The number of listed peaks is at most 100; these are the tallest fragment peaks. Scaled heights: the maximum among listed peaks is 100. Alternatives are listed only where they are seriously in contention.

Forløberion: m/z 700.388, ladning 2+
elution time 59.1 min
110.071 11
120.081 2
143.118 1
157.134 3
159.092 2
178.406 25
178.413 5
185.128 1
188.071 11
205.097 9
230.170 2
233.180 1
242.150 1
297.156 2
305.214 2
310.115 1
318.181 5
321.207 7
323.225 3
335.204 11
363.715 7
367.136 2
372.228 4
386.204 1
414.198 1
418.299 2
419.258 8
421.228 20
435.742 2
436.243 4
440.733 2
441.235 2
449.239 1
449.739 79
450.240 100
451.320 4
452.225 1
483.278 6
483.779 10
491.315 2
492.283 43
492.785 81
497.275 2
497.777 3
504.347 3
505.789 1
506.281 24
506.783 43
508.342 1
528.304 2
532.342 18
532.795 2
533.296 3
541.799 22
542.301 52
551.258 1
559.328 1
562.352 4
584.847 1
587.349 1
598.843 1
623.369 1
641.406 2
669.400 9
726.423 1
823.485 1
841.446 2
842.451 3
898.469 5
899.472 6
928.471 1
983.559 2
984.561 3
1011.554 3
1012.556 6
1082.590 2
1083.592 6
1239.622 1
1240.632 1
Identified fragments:
110.071	immonium H
159.092	immonium W
205.097	y1
242.150	int. GIA
305.214	whole tag
310.115	int. HGD
318.181	y2
367.136	int. HGDG
419.258	b1
421.228	b5²⁺
440.733	b6-H2O²⁺
449.739	b6²⁺
497.275	b7-H2O²⁺
504.347	a2
506.281	b7²⁺
532.342	b2
532.795	b8-H2O²⁺
541.799	b8²⁺
559.328	y5
641.406	a3
669.400	b3
726.423	b4
841.446	b5
898.469	b6
899.472	b6 iso1
983.559	a7
1011.554	b7
1082.590	b8
Leading candidate: [+304.2071]-NLHGDGIALW
Confidence in the match: 50%
Also possible: [+304.2071]-NLHGDGLAIW (confidence 50%)
These differ only by I and L, which have the same mass.
Observed mass: 1398.761 Da

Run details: The sample was taken from Homo sapiens. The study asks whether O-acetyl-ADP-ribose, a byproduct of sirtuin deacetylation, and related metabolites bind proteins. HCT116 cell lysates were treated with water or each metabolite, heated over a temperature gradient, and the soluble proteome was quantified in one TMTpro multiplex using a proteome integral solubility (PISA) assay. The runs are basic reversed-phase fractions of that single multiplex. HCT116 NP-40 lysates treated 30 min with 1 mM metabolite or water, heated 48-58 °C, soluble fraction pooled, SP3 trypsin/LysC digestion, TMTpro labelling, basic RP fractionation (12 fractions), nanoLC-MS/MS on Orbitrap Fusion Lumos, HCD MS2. Experimental condition: strain: HCT116; material: cell lysate; extract: soluble fraction after 48-58 °C heat gradient; multiplexed treatments: water control, O-acetyl-ADP-ribose, ADP-ribose, nicotinamide, NAD, AMP (1 mM each). Proteins were digested with trypsin. Peptides were fragmented with HCD and the spectra were recorded on Orbitrap Fusion Lumos.